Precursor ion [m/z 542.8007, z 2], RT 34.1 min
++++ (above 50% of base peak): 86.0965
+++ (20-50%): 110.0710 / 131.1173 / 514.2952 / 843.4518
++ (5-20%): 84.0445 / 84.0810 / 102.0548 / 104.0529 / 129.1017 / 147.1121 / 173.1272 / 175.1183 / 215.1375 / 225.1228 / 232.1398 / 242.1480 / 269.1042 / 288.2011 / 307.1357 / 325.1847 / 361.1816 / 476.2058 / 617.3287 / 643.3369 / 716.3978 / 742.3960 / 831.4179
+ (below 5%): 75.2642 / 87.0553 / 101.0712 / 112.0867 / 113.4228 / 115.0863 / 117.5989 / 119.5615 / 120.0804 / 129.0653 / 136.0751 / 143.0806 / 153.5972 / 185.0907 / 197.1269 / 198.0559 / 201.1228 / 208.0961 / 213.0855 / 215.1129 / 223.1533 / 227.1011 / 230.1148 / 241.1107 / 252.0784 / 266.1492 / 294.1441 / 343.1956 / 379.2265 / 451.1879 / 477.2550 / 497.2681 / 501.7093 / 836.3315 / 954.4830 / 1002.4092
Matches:
1. LQTVEPEIR (high)
Monoisotopic mass: 1083.5924 Da; Precursor error: -5.1 ppm; Matched intensity: 55%; Bond coverage: 6 of 8; Precursor neutral mass: 1083.587 Da; Order not shown by the fragments: L1-Q2, P6-E7
Identified fragments:
- 175.1183: y1
- 288.2011: y2
- 514.2952: y4
- 643.3369: y5
- 843.4518: y7
- 242.1480: b2
- 343.1956: b3
- 497.2681: y4-NH3
- 954.4830: y8-NH3
- 477.2550: y8-H2O 2+
- 225.1228: b2-NH3
- 325.1847: b3-H2O
- 173.1272: internal-TV-CO
- 201.1228: internal-TV
- 227.1011: internal-EP
- 84.0445: imm E-H2O
- 86.0965: imm L/I
- 101.0712: imm Q
- 102.0548: imm E
- 112.0867: imm R-NH3

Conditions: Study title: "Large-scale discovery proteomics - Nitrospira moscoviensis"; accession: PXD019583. Organism of origin: Nitrospira moscoviensis. Recorded for this sample: run type: fraction series; strain: M-1; genome: NZ_CP011801.1; material: cells; medium: NOB mineral salts medium with nitrite; setting: membrane bioreactor, steady state; extract: soluble protein fraction, high pH reversed-phase fractionated; fraction: high pH fraction 2. enzyme=trypsin. Instrument: Q Exactive.